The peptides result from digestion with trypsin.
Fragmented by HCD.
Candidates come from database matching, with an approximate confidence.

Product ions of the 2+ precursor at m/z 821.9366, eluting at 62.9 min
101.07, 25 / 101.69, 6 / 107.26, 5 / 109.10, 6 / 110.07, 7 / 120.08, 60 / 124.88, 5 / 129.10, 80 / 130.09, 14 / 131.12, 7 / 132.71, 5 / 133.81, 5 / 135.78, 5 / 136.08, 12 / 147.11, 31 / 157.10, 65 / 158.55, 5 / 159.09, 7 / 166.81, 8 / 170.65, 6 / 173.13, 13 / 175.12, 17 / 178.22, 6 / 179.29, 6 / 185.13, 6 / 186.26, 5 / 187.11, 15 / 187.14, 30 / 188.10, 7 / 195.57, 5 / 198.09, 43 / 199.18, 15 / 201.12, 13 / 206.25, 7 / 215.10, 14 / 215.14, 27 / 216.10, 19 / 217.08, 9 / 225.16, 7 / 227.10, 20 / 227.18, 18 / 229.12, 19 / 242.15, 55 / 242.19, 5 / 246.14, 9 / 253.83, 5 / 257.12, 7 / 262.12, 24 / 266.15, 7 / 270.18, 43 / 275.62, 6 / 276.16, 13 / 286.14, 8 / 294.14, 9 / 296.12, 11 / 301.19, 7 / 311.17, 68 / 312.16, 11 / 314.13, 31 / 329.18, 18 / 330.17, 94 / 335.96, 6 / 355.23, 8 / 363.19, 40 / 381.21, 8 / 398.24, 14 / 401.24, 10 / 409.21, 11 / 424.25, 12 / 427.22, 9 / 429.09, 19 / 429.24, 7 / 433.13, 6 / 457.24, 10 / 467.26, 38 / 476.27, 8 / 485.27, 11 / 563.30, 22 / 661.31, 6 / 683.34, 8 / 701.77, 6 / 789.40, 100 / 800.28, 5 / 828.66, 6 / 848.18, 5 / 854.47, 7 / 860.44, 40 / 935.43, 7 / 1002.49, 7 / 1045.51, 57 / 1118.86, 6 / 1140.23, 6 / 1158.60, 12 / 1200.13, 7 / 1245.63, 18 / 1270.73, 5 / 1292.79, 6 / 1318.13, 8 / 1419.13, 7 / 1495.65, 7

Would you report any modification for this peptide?
Yes. The peptide carries the following: carbamylation on the N-terminus.

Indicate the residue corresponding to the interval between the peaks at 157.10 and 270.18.
That is a gap of 113.08, so it matches leucine or isoleucine (L/I) (residue mass 113.08).

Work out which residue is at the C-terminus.
K = lysine.

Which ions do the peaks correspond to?
ion	m/z
imm. Q	101.07
a1	129.10
y1-NH3	130.09
y1	147.11
b1	157.10
GQA internal	257.12
b2	270.18
y2	276.16
PES-H2O internal	296.12
LQS-H2O internal	311.17
ESI-H2O internal	312.16
PES internal	314.13
LQS internal	329.18
ESI internal	330.17
y3	363.19
b3-NH3	381.21
b3	398.24
PESI internal	427.22
b4-H2O	467.26
y4	476.27
b4	485.27
y5	563.30
y7	789.40
b8	854.47
y8	860.44
y10	1045.51
y11	1158.60
y12	1245.63

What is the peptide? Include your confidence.
(+43.01)-LLQSIGQAPESISEK - 0.99

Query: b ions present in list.
b1, b2, b3, b4 and b8.

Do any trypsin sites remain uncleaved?
It has none.

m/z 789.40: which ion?
You are looking at y7 at m/z 789.40, which corresponds to the last 7 residues (PESISEK), charge 1+.

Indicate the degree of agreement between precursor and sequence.
Calculation gives m/z 821.9360, hence an error of +0.8 ppm.